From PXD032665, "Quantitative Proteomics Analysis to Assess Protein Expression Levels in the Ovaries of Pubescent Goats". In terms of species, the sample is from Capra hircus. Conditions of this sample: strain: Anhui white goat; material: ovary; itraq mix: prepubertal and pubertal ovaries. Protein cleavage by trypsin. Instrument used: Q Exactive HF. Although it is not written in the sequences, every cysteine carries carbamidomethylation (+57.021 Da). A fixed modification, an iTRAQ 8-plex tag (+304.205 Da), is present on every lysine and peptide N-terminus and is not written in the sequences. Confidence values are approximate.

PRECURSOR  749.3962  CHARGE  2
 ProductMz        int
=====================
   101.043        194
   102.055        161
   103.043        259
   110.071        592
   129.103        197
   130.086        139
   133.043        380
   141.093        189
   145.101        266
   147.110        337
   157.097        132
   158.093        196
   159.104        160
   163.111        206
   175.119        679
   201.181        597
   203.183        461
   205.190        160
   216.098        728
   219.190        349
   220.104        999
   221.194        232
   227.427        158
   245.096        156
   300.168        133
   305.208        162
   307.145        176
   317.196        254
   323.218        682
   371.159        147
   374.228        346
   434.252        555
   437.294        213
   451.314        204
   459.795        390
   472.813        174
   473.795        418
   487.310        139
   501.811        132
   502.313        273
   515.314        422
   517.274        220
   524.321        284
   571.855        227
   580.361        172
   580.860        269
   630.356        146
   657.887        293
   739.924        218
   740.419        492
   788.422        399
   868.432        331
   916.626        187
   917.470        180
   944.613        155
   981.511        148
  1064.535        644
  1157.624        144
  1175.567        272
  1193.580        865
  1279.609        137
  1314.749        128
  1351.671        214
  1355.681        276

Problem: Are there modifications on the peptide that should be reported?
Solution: No modification to report.

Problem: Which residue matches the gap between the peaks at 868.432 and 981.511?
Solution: Spacing 113.079 -> leucine or isoleucine (L/I), residue mass 113.084.

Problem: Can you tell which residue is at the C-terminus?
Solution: R, arginine.

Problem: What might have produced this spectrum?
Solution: EFESAIAEAAR 99%

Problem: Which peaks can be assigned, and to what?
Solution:
102.055 imm E
158.093 y1-NH3
175.119 y1
300.168 y3-NH3
317.196 y3
434.252 b1
517.274 y5
630.356 y6
788.422 y8
868.432 b5
917.470 y9
981.511 b6
1064.535 y10